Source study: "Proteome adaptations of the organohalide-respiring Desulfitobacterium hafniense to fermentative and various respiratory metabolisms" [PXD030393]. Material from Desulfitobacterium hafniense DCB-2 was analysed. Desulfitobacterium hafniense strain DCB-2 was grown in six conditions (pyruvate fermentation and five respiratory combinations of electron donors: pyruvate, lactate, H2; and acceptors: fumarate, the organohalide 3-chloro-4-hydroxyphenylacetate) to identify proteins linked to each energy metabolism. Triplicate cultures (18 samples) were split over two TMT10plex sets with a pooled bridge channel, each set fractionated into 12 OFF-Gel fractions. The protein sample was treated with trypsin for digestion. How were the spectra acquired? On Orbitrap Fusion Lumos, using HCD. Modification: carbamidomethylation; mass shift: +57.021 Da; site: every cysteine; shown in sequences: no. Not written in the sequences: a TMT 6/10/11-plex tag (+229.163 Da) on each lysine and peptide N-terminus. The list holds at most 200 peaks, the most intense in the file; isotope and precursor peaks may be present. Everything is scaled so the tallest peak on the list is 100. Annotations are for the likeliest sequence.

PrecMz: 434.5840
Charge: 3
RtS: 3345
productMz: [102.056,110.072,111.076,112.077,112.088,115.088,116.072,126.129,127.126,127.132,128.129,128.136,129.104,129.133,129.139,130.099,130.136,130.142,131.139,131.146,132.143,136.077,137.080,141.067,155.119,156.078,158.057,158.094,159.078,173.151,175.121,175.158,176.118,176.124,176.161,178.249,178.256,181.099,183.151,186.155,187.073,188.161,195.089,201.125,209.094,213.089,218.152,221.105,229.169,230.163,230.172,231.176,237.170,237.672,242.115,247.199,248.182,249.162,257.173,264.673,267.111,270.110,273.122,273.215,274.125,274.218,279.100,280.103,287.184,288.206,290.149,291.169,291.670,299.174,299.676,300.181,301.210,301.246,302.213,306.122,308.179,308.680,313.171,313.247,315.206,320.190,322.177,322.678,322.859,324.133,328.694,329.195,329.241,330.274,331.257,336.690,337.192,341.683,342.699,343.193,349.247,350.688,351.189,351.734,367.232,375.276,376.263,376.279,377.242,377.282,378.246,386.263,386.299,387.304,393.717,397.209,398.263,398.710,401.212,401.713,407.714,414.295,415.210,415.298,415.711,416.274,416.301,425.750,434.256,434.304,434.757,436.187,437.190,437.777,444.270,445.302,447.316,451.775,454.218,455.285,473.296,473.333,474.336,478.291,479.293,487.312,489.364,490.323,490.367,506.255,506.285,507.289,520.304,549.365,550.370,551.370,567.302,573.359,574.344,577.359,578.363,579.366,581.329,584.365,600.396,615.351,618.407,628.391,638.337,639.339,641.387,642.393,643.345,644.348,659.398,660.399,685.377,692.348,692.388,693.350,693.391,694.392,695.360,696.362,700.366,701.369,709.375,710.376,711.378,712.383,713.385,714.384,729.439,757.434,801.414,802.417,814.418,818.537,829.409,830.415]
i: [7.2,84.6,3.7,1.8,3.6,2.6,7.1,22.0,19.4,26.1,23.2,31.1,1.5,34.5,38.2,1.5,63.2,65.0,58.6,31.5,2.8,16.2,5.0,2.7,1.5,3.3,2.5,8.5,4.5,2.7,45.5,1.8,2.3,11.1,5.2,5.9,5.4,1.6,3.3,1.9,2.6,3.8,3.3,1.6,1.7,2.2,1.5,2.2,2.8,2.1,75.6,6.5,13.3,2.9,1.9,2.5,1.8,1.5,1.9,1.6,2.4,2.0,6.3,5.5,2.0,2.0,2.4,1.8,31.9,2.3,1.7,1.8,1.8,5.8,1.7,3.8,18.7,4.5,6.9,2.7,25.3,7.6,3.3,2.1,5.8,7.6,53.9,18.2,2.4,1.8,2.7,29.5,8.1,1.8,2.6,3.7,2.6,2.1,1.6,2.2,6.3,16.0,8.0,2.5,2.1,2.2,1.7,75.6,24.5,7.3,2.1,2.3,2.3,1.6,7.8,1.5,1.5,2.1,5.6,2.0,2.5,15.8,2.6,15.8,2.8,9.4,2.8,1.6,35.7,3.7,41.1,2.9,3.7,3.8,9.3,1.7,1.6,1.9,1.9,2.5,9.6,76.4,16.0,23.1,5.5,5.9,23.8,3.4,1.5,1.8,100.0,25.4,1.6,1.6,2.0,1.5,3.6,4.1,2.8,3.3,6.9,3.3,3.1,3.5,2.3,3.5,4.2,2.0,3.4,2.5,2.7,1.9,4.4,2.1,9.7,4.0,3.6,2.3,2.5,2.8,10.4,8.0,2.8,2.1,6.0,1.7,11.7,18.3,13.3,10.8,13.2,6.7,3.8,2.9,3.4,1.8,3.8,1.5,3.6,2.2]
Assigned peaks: 102.056: immonium E, 110.072: immonium H, 111.076: immonium H iso1, 126.129: reporter, 127.126: reporter, 127.132: reporter, 128.129: reporter, 128.136: reporter, 129.133: reporter, 129.139: reporter, 130.136: reporter, 130.142: reporter, 131.139: reporter, 131.146: reporter, 132.143: reporter iso1, 159.078: int. GE-CO, 187.073: int. GE, 195.089: int. HG, 230.172: cleaved tag, 231.176: cleaved tag iso1, 237.170: y2^2, 237.672: y2^2 iso1, 267.111: int. EH, 306.122: int. EHG-H2O, 313.171: b3-H2O^2, 322.177: b3^2, 322.678: b3^2 iso1, 324.133: int. EHG, 341.683: b4-H2O^2, 349.247: a1, 350.688: b4^2, 351.189: b4^2 iso1, 376.279: y1, 377.242: b1, 377.282: y1 iso1, 378.246: b1 iso1, 415.210: b5^2, 473.333: y2, 474.336: y2 iso1, 478.291: a2, 479.293: a2 iso1, 506.285: b2, 507.289: b2 iso1, 584.365: y3-H2O, 615.351: a3, 641.387: y4-H2O, 642.393: y4-H2O iso1, 643.345: b3, 644.348: b3 iso1, 659.398: y4, 660.399: y4 iso1, 700.366: b4, 701.369: b4 iso1, 801.414: a5, 802.417: a5 iso1, 829.409: b5, 830.415: b5 iso1
Match: FEHGEPK - 0.95
Mods: only the fixed ones
Formula: C54[13C]8H94N12[15N]2O16
Calculated mass: 1300.7181 Da
Protein: Uroporphyrinogen decarboxylase (URO-D) domain-containing protein (Dhaf_0721, B8FVZ9)
Location: 306-312
Species: Desulfitobacterium hafniense
Measured neutral mass: 1300.730 Da
Cleavage: one end was not made by the enzyme